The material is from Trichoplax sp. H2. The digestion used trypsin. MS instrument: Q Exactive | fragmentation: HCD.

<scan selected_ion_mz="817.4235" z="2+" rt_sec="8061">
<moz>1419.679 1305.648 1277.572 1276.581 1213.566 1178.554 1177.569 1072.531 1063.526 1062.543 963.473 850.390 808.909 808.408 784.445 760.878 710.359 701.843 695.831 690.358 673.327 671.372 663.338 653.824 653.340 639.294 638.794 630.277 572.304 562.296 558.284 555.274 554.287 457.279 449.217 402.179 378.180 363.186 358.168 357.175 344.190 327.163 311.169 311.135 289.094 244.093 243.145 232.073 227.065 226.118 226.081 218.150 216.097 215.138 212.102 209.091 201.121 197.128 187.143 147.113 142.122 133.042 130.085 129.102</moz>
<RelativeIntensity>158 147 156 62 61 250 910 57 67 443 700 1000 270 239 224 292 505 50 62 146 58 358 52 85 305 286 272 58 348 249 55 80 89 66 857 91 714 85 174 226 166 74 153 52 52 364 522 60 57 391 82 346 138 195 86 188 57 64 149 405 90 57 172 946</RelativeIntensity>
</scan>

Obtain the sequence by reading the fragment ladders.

With m/z 817.4235 and charge 2+, the precursor has a neutral mass of 1632.832 Da.

y ladder from the C-terminus, baseline water + proton = 19.018:
y1 147.113: +128.095 = K
y2 218.150: +71.037 = A
y3 378.180: +160.030 = C(+57.02)
y4 449.217: +71.037 = A
y5 562.296: +113.079 = L/I
y6 690.358: +128.062 = Q
y7 850.390: +160.032 = C(+57.02)
y8 963.473: +113.083 = L/I
y9 1062.543: +99.070 = V
y10 1177.569: +115.026 = D
y11 1305.648: +128.079 = K
Gap from the last y ion to MH+: 328.19 = a gap, left open

From the N-terminus, the b series, with one proton (1.007) as its origin:
b2 215.138: +214.131 = possibly L/I + T
b4 457.279: +242.141 = possibly E + L/I, or K + N
b5 572.304: +115.025 = D
b6 671.372: +99.068 = V
b7 784.445: +113.073 = L/I
b9 1072.531: +288.086 = possibly C(+57.02) + Q

b 215.138 plus y 1305.648 differs from the neutral mass plus two protons by 114.06 = N

The steps fix (214.131 Da)NKDVLC[Carbamidomethyl]QLAC[Carbamidomethyl]AK, where a mass stands for residues that they leave open. Leu and Ile weigh the same, so both are written L.

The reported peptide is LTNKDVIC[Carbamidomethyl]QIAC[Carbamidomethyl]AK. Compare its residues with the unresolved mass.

214.131: LT, 214.132 by calculation
Total: 1632.833 Da calculated, 1632.832 Da from the precursor.

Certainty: 99%
Peak assignments:
y1-H2O: 129.102
y1-NH3: 130.085
Imm-C(cam): 133.042
y1: 147.113
a2: 187.143
b2-H2O: 197.128
y2-NH3: 201.121
b2: 215.138
int. TN: 216.097
y2: 218.150
int. AC[Carbamidomethyl]: 232.073
int. NK: 243.145
int. C[Carbamidomethyl]Q: 289.094
b3-H2O: 311.169
int. TNK: 344.190
y3: 378.180
int. IC[Carbamidomethyl]Q: 402.179
y4: 449.217
b4: 457.279
b5-H2O: 554.287
b5-NH3: 555.274
y5: 562.296
b5: 572.304
y11++: 653.340
b6: 671.372
y6-NH3: 673.327
y6: 690.358
y12-NH3++: 701.843
y12++: 710.359
y13++: 760.878
b7: 784.445
parent-H2O++: 808.408
parent-NH3++: 808.909
y7: 850.390
y8: 963.473
y9: 1062.543
b9: 1072.531
y10: 1177.569
y11: 1305.648